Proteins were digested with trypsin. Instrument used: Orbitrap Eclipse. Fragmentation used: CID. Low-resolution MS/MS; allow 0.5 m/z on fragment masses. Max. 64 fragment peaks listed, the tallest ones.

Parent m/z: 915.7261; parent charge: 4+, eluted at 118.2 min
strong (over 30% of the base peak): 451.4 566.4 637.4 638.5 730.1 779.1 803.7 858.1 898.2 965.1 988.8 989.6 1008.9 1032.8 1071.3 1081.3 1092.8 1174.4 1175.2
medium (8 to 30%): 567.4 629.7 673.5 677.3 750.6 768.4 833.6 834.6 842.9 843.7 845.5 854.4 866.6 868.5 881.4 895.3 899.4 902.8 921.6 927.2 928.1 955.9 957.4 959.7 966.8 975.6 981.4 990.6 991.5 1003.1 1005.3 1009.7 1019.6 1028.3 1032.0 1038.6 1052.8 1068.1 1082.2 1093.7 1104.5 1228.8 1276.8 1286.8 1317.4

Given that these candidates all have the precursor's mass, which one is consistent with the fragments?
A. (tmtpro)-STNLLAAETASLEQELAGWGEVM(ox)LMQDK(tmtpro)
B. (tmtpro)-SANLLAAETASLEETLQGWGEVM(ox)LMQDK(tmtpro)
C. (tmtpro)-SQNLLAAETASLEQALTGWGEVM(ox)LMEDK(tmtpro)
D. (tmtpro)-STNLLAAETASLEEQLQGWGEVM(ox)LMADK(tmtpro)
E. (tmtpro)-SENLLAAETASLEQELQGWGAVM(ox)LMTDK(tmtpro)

Answer: D
The b and y ions that match come to 11 for A, 6 for B, 4 for C, 15 for D and 4 for E.

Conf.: 0.95
Fragment annotation: y1 451.4 | y2 566.4 | y3 637.4 | y4 768.4 | y5 881.4 | y11++ 779.1 | y12++ 842.9 | y15++ 1028.3 | y16++ 1092.8 | b5 833.6 | b7 975.6 | b8 1104.5 | b10 1276.8 | b16++ 988.8 | b17++ 1052.8 | b18++ 1081.3 | b19++ 1174.4 | y2 isotope 567.4 | y3 isotope 638.5